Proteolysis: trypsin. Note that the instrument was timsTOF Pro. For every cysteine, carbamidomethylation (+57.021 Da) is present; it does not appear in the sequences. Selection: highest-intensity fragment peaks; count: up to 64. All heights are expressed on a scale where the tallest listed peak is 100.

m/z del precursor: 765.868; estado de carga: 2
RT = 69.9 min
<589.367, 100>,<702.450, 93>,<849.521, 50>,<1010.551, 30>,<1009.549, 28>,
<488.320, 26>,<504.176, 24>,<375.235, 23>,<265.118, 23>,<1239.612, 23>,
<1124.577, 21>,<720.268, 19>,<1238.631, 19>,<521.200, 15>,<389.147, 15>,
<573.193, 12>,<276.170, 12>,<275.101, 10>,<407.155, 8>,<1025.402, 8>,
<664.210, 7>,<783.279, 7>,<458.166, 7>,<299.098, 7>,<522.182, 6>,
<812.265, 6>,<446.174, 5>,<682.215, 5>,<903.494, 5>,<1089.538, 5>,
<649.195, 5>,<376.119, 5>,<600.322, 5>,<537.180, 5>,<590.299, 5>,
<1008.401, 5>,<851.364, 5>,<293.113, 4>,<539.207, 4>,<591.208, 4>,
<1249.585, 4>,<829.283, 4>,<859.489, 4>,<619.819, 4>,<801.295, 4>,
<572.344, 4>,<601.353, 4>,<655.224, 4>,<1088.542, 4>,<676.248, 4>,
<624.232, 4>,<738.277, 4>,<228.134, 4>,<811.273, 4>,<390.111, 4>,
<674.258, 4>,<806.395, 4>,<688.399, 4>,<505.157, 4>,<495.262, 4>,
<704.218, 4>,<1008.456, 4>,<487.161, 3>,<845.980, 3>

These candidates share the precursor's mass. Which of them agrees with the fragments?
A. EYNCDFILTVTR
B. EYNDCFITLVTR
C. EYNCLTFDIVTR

B; EYNDCFITLVTR. b and y ions with a match: 12 for A, 15 for B and 8 for C.

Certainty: confident, 99%
Ions assigned:
ion	m/z
a2	265.12
b2-H2O	275.10
y2	276.17
b2	293.11
y3	375.24
b3-H2O	389.15
int(NDC)	390.11
b3	407.16
y4	488.32
b4-H2O	504.18
b4-NH3	505.16
b4	522.18
int(NDCF)	537.18
y5-NH3	572.34
y5	589.37
y10++	619.82
b5-H2O	664.21
b5	682.22
y6	702.45
b6-H2O	811.27
b6-NH3	812.27
b6	829.28
y7	849.52
y8	1009.55
y8 iso1	1010.55
b8-H2O	1025.40
y9	1124.58
y10	1238.63